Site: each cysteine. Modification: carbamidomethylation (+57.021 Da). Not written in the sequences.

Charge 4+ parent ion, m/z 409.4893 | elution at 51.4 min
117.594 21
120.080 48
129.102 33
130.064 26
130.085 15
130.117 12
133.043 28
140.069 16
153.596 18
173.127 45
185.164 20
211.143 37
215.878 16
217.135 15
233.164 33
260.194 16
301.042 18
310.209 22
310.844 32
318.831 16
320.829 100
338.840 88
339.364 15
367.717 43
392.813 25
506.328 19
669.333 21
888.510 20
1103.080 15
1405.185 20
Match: RLHVIDATCPLVIK
Probability: 90%
Mods: only the fixed ones
Formula: C73H127N21O19S
Calculated mass: 1633.9338 Da
Share of listed intensity explained: 23%
Protein's organism: Nitrospira moscoviensis
Neutral mass: 1633.928 Da
Order not shown by the fragments: R1-V4, A7-V12, I13-K14
Peak assignments: b6^2+ = 367.717, y1-18 = 129.102, Imm-C(cam) = 133.043, b5^2+ = 310.209, b8-18 = 888.510, b4 = 506.328, y2 = 260.194, y1-17 = 130.085

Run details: Sample organism: Nitrospira moscoviensis. Conditions of this sample: run type: fraction series; strain: M-1; genome: NZ_CP011801.1; material: cells; medium: NOB mineral salts medium with nitrite; setting: membrane bioreactor, steady state; extract: soluble protein fraction, high pH reversed-phase fractionated; fraction: high pH fraction 8. Digestion protease: trypsin. Data were collected on Q Exactive.